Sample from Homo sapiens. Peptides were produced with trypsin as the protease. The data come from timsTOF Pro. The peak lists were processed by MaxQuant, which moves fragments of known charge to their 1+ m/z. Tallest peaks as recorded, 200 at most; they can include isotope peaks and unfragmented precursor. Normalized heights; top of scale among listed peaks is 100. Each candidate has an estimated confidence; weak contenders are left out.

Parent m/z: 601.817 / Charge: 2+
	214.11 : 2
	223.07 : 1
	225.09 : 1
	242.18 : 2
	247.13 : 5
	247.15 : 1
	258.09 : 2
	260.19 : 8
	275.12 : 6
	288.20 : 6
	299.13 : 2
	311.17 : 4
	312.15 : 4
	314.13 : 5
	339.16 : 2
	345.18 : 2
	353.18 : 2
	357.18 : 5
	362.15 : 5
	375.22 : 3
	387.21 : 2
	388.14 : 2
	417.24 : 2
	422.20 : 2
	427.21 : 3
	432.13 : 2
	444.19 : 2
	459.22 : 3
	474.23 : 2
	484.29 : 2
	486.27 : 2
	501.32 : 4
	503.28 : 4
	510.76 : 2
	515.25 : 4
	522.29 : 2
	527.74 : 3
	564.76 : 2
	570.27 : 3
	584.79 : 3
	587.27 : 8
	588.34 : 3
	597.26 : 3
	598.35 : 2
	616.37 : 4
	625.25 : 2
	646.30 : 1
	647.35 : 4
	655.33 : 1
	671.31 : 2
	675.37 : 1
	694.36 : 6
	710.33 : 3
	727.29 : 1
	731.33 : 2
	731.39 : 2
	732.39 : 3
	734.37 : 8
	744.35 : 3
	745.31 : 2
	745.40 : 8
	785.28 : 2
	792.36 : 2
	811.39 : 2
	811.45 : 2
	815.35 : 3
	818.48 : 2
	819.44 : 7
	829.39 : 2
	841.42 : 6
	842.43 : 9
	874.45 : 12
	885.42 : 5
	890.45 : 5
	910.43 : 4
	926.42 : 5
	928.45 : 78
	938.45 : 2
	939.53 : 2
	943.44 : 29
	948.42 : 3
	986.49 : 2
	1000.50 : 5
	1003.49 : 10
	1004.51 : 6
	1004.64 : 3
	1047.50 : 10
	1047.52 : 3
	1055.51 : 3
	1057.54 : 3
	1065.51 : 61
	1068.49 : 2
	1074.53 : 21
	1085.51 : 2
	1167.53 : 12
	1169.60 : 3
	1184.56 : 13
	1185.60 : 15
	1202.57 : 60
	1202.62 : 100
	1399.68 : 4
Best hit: KAEEELQDIK [0.99]
Calculated monoisotopic mass: 1201.6190 Da
Marked peaks:
y2: 260.19
b3-H2O: 311.17
b3-NH3: 312.15
y3: 375.22
y4: 503.28
b5: 587.27
y5-H2O: 598.35
y5: 616.37
y6: 745.40
b7-NH3: 811.39
y7: 874.45
b8-NH3: 926.42
b8: 943.44
y8: 1003.49
y9: 1074.53
prec: 1202.62